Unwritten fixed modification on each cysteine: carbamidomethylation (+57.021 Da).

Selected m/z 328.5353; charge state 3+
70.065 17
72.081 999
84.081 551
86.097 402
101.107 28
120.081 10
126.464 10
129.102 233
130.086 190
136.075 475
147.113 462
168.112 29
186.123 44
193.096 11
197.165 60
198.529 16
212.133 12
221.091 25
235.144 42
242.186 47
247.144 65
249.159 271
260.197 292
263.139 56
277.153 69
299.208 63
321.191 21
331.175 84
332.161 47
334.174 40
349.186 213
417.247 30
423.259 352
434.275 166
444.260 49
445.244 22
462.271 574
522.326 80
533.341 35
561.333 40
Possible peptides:
1) KGYLVYLK (99%)
Elemental formula: C49H78N10O11; Monoisotopic mass: 982.5852 Da; Matched intensity: 96%; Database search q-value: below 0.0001; Residues whose order the peaks leave open: K1-G2
Fragment ions: 72.081 V immonium | 84.081 K-NH3 immonium | 86.097 L/I immonium | 101.107 a1 | 129.102 y1-H2O | 130.086 y1-NH3 | 136.075 Y immonium | 147.113 y1 | 168.112 b2-H2O | 186.123 b2 | 193.096 int. GY-CO | 212.133 y3++ | 221.091 int. GY | 235.144 int. VY-CO | 242.186 y2-H2O | 249.159 int. YL-CO | 260.197 y2 | 263.139 int. VY | 277.153 int. YL | 321.191 a3 | 331.175 b3-H2O | 332.161 b3-NH3 | 334.174 int. GYL | 349.186 b3 | 423.259 y3 | 434.275 a4 | 444.260 b4-H2O | 445.244 b4-NH3 | 462.271 b4 | 522.326 y4 | 533.341 a5 | 561.333 b5

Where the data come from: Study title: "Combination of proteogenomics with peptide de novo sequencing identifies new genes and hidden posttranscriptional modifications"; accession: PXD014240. The analysed material came from Sordaria macrospora. Sample details: strain: R19027 (wild type); genotype: wild type; genome: PRJNA391581; material: mycelium; time: 7 days; medium: BMM liquid medium; method: trypsin digestion, pH 8. The proteins were cleaved with trypsin.